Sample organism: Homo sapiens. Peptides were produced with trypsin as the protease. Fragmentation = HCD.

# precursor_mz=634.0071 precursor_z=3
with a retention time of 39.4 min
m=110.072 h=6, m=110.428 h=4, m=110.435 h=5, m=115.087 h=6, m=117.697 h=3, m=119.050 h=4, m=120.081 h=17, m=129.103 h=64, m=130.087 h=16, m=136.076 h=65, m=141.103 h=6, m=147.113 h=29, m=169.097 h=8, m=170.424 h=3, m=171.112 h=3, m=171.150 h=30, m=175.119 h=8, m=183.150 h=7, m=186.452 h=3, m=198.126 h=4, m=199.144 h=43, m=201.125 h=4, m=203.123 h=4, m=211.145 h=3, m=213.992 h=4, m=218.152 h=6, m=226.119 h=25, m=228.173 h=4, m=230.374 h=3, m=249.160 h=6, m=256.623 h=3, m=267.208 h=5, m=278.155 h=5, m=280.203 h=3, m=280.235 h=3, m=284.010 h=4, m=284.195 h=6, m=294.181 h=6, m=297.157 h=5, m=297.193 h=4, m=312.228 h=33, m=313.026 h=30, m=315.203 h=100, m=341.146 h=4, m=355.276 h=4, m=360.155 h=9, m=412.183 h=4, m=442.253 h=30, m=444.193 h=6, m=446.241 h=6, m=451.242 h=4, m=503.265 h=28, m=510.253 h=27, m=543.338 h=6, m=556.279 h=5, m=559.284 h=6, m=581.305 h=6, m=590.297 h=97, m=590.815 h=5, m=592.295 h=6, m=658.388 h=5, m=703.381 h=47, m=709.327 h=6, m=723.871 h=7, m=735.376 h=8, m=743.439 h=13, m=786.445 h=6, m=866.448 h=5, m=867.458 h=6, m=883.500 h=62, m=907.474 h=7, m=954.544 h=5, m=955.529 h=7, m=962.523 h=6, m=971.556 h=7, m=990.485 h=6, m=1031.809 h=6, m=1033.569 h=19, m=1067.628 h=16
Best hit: VKPQPPLSDAYLSGMPAK at M+1 (0.90)
Modifications: none
Measured neutral mass: 1898.999 Da (M+1 peak)
Peak identities: 147.113 [y1] | 218.152 [y2] | 315.203 [y3] | 446.241 [y4] | 503.265 [y5] | 590.297 [y6] | 703.381 [y7] | 866.448 [y8] | 723.871 [y14 2+] | 228.173 [b2] | 962.523 [b9] | 1033.569 [b10] | 129.103 [y1-H2O] | 130.087 [y1-NH3] | 201.125 [y2-NH3] | 297.193 [y3-H2O] | 211.145 [b2-NH3] | 743.439 [b7-NH3] | 141.103 [PA-CO internal] | 169.097 [PA internal] | 198.126 [PQ-CO internal] | 226.119 [PQ internal] | 510.253 [PPLSD internal] | 136.076 [imm. Y] | 867.458 [y8 isotope]